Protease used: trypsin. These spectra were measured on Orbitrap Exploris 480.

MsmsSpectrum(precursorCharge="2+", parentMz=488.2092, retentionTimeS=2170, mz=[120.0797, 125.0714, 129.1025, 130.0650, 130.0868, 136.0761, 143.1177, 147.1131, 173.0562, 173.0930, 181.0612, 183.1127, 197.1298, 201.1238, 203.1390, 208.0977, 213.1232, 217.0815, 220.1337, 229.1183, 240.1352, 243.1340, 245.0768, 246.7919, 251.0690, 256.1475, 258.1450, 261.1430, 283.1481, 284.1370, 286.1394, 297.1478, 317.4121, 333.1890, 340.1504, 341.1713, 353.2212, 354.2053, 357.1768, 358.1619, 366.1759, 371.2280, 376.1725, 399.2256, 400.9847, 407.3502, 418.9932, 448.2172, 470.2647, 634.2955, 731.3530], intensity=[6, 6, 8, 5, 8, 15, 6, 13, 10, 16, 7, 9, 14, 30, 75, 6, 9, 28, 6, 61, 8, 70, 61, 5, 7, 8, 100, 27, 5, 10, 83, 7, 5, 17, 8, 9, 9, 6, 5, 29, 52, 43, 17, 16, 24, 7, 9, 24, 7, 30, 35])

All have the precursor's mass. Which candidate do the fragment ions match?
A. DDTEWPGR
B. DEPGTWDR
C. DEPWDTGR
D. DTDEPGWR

Answer: C (DEPWDTGR).

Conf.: confident
Fragment matches: y3 = 333.1890; y4 = 448.2172; y5 = 634.2955; y6 = 731.3530; y6++ = 366.1759; b2 = 245.0768; y6-H2O++ = 357.1768; a2 = 217.0815